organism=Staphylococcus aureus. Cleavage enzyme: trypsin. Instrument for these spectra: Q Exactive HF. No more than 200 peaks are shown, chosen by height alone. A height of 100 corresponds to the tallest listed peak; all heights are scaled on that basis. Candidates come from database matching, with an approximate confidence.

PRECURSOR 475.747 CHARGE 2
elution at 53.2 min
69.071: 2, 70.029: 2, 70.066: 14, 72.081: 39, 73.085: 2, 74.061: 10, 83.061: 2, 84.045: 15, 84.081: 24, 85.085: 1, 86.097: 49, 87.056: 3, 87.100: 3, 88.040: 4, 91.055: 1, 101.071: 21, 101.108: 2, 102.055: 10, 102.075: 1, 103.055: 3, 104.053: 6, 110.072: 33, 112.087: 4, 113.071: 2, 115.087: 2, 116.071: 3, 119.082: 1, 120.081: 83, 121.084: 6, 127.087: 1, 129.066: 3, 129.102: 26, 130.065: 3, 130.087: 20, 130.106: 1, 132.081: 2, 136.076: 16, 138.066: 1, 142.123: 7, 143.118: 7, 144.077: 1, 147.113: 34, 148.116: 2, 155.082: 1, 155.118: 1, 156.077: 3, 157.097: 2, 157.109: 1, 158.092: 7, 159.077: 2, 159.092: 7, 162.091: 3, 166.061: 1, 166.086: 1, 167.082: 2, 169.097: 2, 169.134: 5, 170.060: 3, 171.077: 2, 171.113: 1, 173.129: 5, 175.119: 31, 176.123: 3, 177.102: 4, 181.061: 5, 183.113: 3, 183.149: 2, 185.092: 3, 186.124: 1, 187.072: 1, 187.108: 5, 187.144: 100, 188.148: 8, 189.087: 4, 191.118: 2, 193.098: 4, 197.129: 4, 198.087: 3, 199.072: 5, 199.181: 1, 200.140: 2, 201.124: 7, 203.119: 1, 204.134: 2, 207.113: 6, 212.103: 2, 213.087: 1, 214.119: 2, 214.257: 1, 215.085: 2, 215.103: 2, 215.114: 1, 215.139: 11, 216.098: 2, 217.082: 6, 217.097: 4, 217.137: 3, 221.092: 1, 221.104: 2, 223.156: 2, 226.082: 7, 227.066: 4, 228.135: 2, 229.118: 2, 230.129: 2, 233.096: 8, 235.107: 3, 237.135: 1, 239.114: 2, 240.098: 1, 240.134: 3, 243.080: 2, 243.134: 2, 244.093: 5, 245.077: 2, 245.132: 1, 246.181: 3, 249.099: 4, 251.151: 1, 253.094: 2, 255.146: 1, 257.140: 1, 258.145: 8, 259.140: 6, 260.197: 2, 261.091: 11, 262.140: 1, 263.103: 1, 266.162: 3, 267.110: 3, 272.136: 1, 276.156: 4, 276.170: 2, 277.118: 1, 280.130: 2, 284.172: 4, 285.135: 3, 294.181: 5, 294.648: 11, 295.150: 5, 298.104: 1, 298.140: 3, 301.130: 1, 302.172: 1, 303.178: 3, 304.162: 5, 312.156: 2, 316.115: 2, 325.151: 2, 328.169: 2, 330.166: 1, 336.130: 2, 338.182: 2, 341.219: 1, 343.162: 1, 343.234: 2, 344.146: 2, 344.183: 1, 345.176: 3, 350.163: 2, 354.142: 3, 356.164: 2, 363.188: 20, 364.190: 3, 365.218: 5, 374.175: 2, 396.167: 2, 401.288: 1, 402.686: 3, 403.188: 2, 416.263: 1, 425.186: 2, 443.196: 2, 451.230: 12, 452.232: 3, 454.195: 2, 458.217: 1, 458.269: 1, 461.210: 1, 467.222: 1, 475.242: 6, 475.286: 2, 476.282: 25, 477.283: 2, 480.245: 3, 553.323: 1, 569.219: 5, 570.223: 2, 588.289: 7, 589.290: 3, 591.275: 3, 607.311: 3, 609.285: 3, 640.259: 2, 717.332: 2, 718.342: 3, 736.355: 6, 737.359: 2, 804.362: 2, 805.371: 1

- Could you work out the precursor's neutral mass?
  From (m/z − 1.00728) × 2 we get 949.479 Da.

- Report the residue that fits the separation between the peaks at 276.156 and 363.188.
  Gap of 87.032 observed, consistent with residue mass 87.032 for serine (S).

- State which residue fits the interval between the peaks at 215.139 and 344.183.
  Observed 129.044, residue mass 129.043, matched to glutamate (E).

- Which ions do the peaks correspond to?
  - 74.061: a1
- 84.045: Imm-E-H2O
- 84.081: Imm-K-NH3
- 85.085: Imm-K-NH3 M+1
- 86.097: Imm-L/I
- 87.100: Imm-L/I M+1
- 101.108: Imm-K
- 102.055: Imm-E
- 104.053: Imm-M
- 129.102: y1-H2O
- 130.087: y1-NH3
- 130.106: y1-H2O M+1
- 147.113: y1
- 148.116: y1 M+1
- 187.144: a2
- 188.148: a2 M+1
- 197.129: b2-H2O
- 215.139: b2
- 230.129: y4-NH3 2+
- 258.145: y2-H2O
- 276.156: y2
- 304.162: y5 2+
- 312.156: internal ISE-H2O
- 330.166: internal ISE
- 344.183: b3
- 345.176: y3-H2O
- 356.164: internal IEM-H2O
- 363.188: y3
- 364.190: y3 M+1
- 374.175: internal IEM
- 461.210: internal EMIS
- 607.311: y5
- 718.342: y6-H2O
- 736.355: y6
- 737.359: y6 M+1

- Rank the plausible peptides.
  1) TIEMISEK [very strong]

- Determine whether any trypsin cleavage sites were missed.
  None were missed.